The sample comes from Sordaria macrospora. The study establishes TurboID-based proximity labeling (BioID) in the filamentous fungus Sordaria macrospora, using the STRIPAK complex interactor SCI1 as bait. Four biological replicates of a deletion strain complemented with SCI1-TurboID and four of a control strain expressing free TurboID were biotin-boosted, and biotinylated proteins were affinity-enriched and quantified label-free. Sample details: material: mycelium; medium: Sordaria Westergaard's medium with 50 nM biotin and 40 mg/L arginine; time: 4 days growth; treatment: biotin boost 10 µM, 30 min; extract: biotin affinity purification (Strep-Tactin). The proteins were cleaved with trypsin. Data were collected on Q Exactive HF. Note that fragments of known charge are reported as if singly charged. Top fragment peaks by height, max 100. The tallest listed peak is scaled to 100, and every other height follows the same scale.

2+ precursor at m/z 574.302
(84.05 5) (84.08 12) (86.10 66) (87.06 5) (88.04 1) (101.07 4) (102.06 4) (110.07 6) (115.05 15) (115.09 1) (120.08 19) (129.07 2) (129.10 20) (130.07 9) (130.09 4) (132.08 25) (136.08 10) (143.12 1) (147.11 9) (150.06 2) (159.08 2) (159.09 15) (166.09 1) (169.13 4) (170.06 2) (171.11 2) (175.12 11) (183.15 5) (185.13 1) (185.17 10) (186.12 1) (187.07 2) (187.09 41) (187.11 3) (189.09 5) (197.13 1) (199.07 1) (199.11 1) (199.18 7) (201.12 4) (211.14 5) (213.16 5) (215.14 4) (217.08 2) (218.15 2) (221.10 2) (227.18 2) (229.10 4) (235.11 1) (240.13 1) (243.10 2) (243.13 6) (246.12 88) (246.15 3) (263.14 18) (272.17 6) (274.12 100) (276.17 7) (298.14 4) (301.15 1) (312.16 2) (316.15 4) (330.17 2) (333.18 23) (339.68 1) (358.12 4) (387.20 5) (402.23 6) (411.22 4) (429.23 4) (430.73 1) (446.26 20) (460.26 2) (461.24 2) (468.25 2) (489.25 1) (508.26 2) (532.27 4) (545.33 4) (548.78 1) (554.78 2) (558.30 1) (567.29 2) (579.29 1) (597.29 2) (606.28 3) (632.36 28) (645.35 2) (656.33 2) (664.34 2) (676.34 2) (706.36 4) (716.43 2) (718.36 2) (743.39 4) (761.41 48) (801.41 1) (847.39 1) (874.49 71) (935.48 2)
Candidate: SWIESVLGEK
Certainty: 99%
Alternatives: none in contention
Modified residues: none | Chemical formula: C52H82N12O17 | Theoretical neutral mass: 1146.5921 Da | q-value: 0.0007 | Protein: Calponin-homology (CH) domain-containing protein (SMACR_06689, A0A8S8ZII1) | Organism: Sordaria macrospora | Measured neutral mass: 1146.589 Da | Order not shown by the fragments: S1-W2, G8-E9
Ions assigned: 84.05 E-H2O immonium | 84.08 K-NH3 immonium | 86.10 L/I immonium | 102.06 E immonium | 129.10 y1-H2O | 130.09 y1-NH3 | 143.12 int(LG-CO) | 147.11 y1 | 159.09 W immonium | 171.11 int(LG) | 185.17 int(VL-CO) | 187.11 int(SV) | 189.09 int(ES-CO) | 199.07 int(ES-H2O) | 213.16 int(VL) | 215.14 int(IE-CO) | 217.08 int(ES) | 243.13 int(IE) | 246.12 a2 | 274.12 b2 | 312.16 int(IES-H2O) | 316.15 y3-NH3 | 330.17 int(IES) | 333.18 y3 | 387.20 b3 | 446.26 y4 | 545.33 y5 | 632.36 y6 | 743.39 y7-H2O | 761.41 y7 | 874.49 y8